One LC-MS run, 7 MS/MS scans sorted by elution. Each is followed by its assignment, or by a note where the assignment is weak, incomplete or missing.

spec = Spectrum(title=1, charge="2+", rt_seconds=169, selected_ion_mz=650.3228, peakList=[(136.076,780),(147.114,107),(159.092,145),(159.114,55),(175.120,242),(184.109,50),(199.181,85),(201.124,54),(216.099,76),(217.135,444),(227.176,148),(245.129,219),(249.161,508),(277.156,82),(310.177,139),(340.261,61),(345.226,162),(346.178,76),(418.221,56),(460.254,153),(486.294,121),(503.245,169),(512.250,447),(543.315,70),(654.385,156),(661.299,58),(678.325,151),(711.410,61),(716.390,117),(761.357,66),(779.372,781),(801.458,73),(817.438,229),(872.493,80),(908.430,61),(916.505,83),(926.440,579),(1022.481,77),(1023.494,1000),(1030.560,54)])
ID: LYPFTW(+31.99)DAVR - fairly confident, 90%
Molecular formula: C62H86N14O17; Intensity explained: 76%; Organism: Escherichia coli; Precursor neutral mass: 1298.631 Da
Ions assigned: Imm-Y = 136.076 | Imm-W = 159.092 | y1 = 175.120 | int. PF-CO = 217.135 | int. PF = 245.129 | a2 = 249.161 | b2 = 277.156 | y3 = 345.226 | int. PFT = 346.178 | y4 = 460.254 | y8-H2O^2 = 503.245 | y8^2 = 512.250 | y5-NH3 = 661.299 | y5 = 678.325 | y6-H2O = 761.357 | y6 = 779.372 | y7-H2O = 908.430 | y7 = 926.440 | y8 = 1023.494

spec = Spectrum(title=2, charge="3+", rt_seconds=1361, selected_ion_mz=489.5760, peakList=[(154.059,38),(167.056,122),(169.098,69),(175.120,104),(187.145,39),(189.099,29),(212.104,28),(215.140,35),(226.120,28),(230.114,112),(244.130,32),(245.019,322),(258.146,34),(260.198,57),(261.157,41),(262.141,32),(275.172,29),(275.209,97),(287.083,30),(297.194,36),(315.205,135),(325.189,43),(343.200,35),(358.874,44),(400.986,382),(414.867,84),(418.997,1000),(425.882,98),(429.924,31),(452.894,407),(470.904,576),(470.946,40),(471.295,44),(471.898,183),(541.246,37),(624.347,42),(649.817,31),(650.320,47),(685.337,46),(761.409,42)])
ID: PASESPHHHTAPAK - fairly confident, 90%
Molecular formula: C63H95N21O20; Intensity explained: 10%; Organism: Homo sapiens; Precursor neutral mass: 1465.706 Da
Ions assigned: b2 = 169.098 | y3-H2O = 297.194 | y3 = 315.205 | b10^2 = 541.246 | y6 = 624.347 | y12^2 = 649.817 | y12^2 isotope = 650.320 | y13^2 = 685.337 | y7 = 761.409

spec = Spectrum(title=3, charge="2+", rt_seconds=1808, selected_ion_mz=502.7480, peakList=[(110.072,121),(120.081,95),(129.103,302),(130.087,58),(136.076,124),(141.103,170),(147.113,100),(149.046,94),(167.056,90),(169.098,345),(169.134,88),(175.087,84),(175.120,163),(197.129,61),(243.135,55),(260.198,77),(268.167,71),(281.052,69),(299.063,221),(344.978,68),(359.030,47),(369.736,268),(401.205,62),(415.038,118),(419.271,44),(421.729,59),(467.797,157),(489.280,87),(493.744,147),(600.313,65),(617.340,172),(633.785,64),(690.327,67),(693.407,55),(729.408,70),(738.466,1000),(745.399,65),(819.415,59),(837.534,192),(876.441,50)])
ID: QGW(+15.99)QNSIR - fairly confident, 90%
Molecular formula: C42H65N15O14; Intensity explained: 15%; Precursor neutral mass: 1003.481 Da
Ions assigned: y1 = 175.120 | y6-H2O^2 = 401.205 | y4 = 489.280 | precursor-H2O^2 = 493.744 | y5-NH3 = 600.313 | y5 = 617.340 | y6 = 819.415 | y7 = 876.441

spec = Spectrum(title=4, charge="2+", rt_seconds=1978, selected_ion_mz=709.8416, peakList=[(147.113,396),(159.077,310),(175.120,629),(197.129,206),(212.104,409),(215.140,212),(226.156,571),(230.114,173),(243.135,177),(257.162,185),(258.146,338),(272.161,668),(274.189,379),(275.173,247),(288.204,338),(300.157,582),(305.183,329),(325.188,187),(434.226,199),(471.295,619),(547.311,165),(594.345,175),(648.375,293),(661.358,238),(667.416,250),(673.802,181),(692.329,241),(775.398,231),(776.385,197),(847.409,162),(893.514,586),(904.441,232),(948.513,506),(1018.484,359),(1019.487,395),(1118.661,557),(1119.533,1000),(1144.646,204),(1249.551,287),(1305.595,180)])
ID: IE(+57.02)TNENNLESAK - leaning, 80% / (+57.02)-IETNENNLESAK - doubtful, 10%
The site of the modification is ambiguous.
Organism: Homo sapiens; Precursor neutral mass: 1417.669 Da
Ions assigned under the best match: y1 = 147.113 | a2 = 272.161 | b2 = 300.157 | y3 = 305.183 | y4 = 434.226 | y5 = 547.311 | y6 = 661.358 | y7 = 775.398 | y8 = 904.441 | y9 = 1018.484 | y9 isotope = 1019.487 | y10 = 1119.533 | y11 = 1305.595

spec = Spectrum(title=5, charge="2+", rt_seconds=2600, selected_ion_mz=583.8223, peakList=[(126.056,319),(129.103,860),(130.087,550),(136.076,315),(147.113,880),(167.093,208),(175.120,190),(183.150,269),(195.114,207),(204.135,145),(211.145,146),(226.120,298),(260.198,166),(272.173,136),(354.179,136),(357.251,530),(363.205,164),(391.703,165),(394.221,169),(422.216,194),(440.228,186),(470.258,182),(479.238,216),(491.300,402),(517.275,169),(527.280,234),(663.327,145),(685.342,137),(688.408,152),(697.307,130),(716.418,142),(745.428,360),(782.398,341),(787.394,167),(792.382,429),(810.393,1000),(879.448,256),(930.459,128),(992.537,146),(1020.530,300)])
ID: LGGH(+57.02)GPSFPLK - leaning, 70%
Precursor neutral mass: 1165.630 Da
Ions assigned: y1-H2O = 129.103 | y1-NH3 = 130.087 | y1 = 147.113 | int. PL-CO = 183.150 | int. PL = 211.145 | y2 = 260.198 | y3 = 357.251 | a4 = 394.221 | b4 = 422.216 | y8^2 = 470.258 | b5 = 479.238 | y10^2 = 527.280 | b7 = 663.327 | y6 = 688.408 | y7 = 745.428 | a8 = 782.398 | b8-H2O = 792.382 | b8 = 810.393 | a10 = 992.537 | b10 = 1020.530

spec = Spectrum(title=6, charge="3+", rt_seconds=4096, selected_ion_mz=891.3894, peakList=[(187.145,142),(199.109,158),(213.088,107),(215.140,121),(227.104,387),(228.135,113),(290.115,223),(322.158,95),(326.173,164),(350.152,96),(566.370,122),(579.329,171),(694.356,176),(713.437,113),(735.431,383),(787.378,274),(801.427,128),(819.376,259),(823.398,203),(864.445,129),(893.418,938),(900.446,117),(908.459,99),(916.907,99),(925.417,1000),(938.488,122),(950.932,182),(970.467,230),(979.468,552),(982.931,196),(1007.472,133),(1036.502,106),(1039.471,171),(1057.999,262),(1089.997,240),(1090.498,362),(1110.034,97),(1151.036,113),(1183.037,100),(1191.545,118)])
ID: GSYWTLDPDSYNM(+15.99)FEN(+0.98)GSFLRR - fairly confident, 85%
Molecular formula: C119H166N30O39S; Intensity explained: 58%; Precursor neutral mass: 2671.146 Da
Ions assigned: b3-H2O = 290.115 | int. LDP = 326.173 | y6 = 735.431 | y13-CH4SO^2 = 787.378 | y13^2 = 819.376 | y15-CH4SO^2 = 893.418 | y15-NH3^2 = 916.907 | y15^2 = 925.417 | y16-CH4SO^2 = 950.932 | y16^2 = 982.931 | y17-CH4SO^2 = 1007.472 | y17^2 = 1039.471 | y18-CH4SO^2 = 1057.999 | y18^2 = 1089.997 | y18^2 isotope = 1090.498 | y19-CH4SO^2 = 1151.036 | y19^2 = 1183.037

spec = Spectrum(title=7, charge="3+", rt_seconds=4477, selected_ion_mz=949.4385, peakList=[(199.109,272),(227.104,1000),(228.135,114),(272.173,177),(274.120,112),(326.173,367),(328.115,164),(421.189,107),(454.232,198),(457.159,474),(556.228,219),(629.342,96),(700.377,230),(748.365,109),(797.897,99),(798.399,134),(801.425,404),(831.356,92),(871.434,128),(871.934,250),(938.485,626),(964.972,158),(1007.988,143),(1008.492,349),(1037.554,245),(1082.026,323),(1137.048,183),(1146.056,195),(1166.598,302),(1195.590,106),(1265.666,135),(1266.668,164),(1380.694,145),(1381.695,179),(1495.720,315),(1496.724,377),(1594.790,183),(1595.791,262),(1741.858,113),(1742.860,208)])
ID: DDPEVQFSWFVDDVEVHTAQTQPR with an M+1 precursor - doubtful, 30% / DDPEVQ(+0.98)FSWFVDDVEVHTAQTQPR - doubtful, 5%
Either deamidation, or the instrument picked a heavier isotope.
Precursor neutral mass: 2845.294 Da (M+1 peak)
Ions assigned under the best match: int. PE-CO = 199.109 | int. PE = 227.104 | int. VQ = 228.135 | y2 = 272.173 | int. SW = 274.120 | int. PEV = 326.173 | b3 = 328.115 | int. FSW = 421.189 | int. PEVQ = 454.232 | b4 = 457.159 | b5 = 556.228 | y5 = 629.342 | y6 = 700.377 | y13^2 = 748.365 | y14^2 = 797.897 | y14^2 isotope = 798.399 | y7 = 801.425 | b7 = 831.356 | y15^2 = 871.434 | y15^2 isotope = 871.934 | y8 = 938.485 | y17^2 = 1007.988 | y17^2 isotope = 1008.492 | y9 = 1037.554 | y19-NH3^2 = 1137.048 | y10 = 1166.598 | y11 = 1265.666 | y11 isotope = 1266.668 | y12 = 1380.694 | y12 isotope = 1381.695 | y13 = 1495.720 | y13 isotope = 1496.724 | y14 = 1594.790 | y14 isotope = 1595.791 | y15 = 1741.858 | y15 isotope = 1742.860

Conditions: Derived from Homo sapiens. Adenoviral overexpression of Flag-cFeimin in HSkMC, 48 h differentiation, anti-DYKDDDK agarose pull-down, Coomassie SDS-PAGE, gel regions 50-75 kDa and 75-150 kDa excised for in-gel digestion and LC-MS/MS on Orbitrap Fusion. Recorded for this sample: strain: HSkMC; material: skeletal muscle cells; genotype: overexpression of Flag-tagged cFeimin; treatment: adenoviral infection; bait Flag-cFeimin; time: 48 h differentiation; extract: anti-Flag (DYKDDDK) agarose pull-down; fraction: gel region 50-75 kDa. The digesting enzyme was trypsin. Spectra were recorded on Orbitrap Fusion using HCD fragmentation.